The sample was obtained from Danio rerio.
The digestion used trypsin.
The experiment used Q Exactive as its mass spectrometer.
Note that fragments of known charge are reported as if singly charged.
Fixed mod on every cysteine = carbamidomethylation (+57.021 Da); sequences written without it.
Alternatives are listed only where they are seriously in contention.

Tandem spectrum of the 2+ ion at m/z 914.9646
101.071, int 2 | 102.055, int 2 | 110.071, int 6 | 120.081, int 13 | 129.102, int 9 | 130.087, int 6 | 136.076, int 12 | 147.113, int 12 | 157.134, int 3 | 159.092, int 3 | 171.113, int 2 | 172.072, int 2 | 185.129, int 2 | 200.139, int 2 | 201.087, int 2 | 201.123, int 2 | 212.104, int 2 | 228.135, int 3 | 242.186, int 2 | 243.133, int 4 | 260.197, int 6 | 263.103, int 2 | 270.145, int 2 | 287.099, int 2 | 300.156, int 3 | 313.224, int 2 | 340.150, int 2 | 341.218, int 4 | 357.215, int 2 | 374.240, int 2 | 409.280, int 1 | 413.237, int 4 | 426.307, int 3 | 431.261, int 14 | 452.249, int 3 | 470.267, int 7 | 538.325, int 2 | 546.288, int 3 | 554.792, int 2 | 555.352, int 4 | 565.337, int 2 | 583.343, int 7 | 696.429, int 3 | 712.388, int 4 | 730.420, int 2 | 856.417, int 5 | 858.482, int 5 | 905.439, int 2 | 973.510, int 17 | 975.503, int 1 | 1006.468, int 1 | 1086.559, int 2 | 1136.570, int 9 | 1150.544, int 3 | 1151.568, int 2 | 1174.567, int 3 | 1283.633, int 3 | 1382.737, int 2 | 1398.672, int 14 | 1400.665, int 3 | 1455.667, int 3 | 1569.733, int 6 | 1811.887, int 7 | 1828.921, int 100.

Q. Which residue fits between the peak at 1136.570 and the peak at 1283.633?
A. The residue mass of phenylalanine (F) is 147.068, which matches the gap of 147.063.

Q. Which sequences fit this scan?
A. ALERFLQDYFDGNLK
Assignment confidence: high, 99%

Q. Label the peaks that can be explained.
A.
  101.071 imm(Q)
  102.055 imm(E)
  120.081 imm(F)
  129.102 y1-H2O
  130.087 y1-NH3
  136.076 imm(Y)
  147.113 y1
  157.134 a2
  185.129 b2
  242.186 y2-H2O
  260.197 y2
  287.099 int DGN
  357.215 y3-NH3
  374.240 y3
  431.261 y4
  470.267 b4
  546.288 y5
  730.420 b6
  856.417 y7
  858.482 b7
  973.510 b8
  1136.570 b9
  1283.633 b10
  1398.672 b11
  1569.733 b13
  1828.921 prec

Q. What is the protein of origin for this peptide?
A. Protein disulfide-isomerase (pdia3, A0A8M1NXI0), residues 338 to 352.

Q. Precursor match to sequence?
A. The error is -0.5 ppm, given a calculated m/z of 914.9651.